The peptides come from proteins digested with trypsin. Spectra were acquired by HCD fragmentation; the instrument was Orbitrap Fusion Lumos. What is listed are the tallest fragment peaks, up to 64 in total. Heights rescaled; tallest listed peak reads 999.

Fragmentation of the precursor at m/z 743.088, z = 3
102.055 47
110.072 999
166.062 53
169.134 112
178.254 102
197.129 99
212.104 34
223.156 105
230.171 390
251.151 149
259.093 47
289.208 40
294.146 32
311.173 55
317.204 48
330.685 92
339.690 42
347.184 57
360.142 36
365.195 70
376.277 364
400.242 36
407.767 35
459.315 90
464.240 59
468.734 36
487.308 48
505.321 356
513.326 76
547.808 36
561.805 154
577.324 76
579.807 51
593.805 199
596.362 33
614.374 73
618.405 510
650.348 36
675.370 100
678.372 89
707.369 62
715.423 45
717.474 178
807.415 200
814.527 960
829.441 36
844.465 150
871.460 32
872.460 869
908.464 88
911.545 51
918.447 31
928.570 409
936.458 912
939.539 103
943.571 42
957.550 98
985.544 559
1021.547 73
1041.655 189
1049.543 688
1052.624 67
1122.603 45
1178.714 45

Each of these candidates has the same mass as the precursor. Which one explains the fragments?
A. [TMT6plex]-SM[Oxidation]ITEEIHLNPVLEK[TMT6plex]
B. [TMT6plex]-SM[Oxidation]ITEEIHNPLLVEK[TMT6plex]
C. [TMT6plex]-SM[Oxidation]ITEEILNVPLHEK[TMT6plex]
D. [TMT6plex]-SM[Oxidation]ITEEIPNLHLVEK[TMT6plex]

A fits best.

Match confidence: near certain
Labelled peaks: y1 (376.28), y2 (505.32), y3 (618.41), y4 (717.47), y5 (814.53), y5 2+ (407.77), y6 (928.57), y7 (1041.66), y8 (1178.71), b1 (317.20), b2 (464.24), b3 (577.32), b4 (678.37), b5 (807.42), b6 (936.46), b7 (1049.54), b8 2+ (593.81), b9 2+ (650.35), b10 2+ (707.37), y2-H2O (487.31), y6-NH3 (911.55), b2-CH4SO (400.24), b3-CH4SO (513.33), b4-CH4SO (614.37), b6-CH4SO (872.46), b6-H2O (918.45), b7-CH4SO (985.54), b8-CH4SO (1122.60), a1 (289.21), a6 (908.46), a7 (1021.55), int(PV-CO) (169.13), int(PV) (197.13), int(NP) (212.10), int(IH-CO) (223.16), int(IH) (251.15), int(EE) (259.09), int(NPV) (311.17), int(TEE) (360.14), int(HLN) (365.20), immonium E (102.06), immonium H (110.07), intact tag (230.17)